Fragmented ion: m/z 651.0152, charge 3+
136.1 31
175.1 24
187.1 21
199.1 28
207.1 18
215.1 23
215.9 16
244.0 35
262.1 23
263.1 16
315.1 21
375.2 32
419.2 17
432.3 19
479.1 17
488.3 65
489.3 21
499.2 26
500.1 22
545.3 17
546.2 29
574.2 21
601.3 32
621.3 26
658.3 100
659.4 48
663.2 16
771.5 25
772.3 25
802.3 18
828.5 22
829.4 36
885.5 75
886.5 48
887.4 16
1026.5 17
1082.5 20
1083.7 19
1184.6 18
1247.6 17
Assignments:
  175.1 y1
  262.1 y2
  375.2 y3
  488.3 y4
  601.3 y5
  658.3 y6
  771.5 y7
  828.5 y8
  885.5 y9
  545.3 y11^2+
  1247.6 y13
  244.0 b3
  315.1 b4
  574.2 y12^2+ or b6-NH3
  136.1 immonium Y
  489.3 y4 iso1
  659.4 y6 iso1
  886.5 y9 iso1
Leading candidate: GDAAYLITGGM[Oxidation]GGLGLLISR
Probability correct: 99%
Mods: oxidation on M11; Molecular formula: C85H143N23O27S; Precursor mass error: -0.3 ppm; Intensity explained: 59%; Cleavages seen: 13 of 19; Source protein: Beta-ketoacyl synthase (Tery_3819, Q10Y11); Location: 2178-2197

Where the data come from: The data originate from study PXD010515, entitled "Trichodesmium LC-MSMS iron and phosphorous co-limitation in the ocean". The sample was taken from Trichodesmium erythraeum IMS101. Sample details: strain: IMS101. Proteins were cut into peptides with trypsin. The spectra were recorded on Orbitrap Fusion. Fragment tolerance: 0.5 m/z.